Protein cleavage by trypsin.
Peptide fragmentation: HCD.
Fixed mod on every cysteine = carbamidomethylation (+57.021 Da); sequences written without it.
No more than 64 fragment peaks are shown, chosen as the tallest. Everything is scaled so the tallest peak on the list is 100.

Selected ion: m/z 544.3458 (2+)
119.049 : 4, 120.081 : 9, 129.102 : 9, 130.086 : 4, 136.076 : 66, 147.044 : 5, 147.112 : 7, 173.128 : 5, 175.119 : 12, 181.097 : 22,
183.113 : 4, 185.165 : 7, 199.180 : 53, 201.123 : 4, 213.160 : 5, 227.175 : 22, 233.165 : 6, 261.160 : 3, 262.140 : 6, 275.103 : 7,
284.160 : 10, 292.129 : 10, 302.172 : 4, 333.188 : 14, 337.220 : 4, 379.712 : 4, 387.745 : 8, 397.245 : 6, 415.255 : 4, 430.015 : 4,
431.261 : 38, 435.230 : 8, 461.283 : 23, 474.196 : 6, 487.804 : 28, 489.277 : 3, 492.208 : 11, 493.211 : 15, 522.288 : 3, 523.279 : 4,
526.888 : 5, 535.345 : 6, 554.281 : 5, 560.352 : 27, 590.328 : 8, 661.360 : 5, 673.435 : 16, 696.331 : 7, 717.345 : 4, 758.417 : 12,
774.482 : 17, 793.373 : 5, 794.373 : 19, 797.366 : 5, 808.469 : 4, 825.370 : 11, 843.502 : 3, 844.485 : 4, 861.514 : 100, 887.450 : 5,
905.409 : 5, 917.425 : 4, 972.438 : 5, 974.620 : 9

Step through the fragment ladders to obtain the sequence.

The 2+ precursor ion, m/z 544.3458, has neutral mass 1086.677 Da.

From the C-terminus, the y series, with water plus one proton (19.018) as its origin:
y1 175.119: +156.101 = R
y3 333.188: +158.069 = maybe A + S, or G + T; order not shown
y4 461.283: +128.095 = K
y5 560.352: +99.069 = V
y6 673.435: +113.083 = L/I
y7 774.482: +101.047 = T
y8 861.514: +87.032 = S
Subtracting the last y ion from MH+: 226.17 = possibly L/I + L/I

The b ions, taken from the N-terminus, build up from a proton (1.007):
b2 227.175: +226.168 = possibly L/I + L/I
b4 415.255: +188.080 = maybe G + M, or S + T; order not shown

These steps get as far as [gap 226.168]STLVK[gap 158.069]R, leaving the gaps open. L = Leu or Ile.

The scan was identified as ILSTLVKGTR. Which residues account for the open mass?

IL accounts for the 226.168 gap (calc. 226.168).
GT accounts for the 158.069 gap (calc. 158.069).
The whole peptide comes to 1086.676 Da, against 1086.677 measured.

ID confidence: confident
Ion assignments: y1 +R 175.12, y3 +GT 333.19, y4 +K 461.28, y5 +V 560.35, y6 +L 673.44, y6++ 337.22, y7 +T 774.48, y7++ 387.75, y8 +S 861.51, y8++ 431.26, y9++ +L 487.80, b2 +IL 227.18, b4 +ST 415.26, y8-H2O 843.50, y8-NH3 844.49, b4-H2O 397.25, a2 199.18, int. LS-CO 173.13, int. LS-H2O 183.11, int. LV-CO 185.17, int. LS 201.12, int. LV 213.16, int. LST-H2O 284.16, int. LST 302.17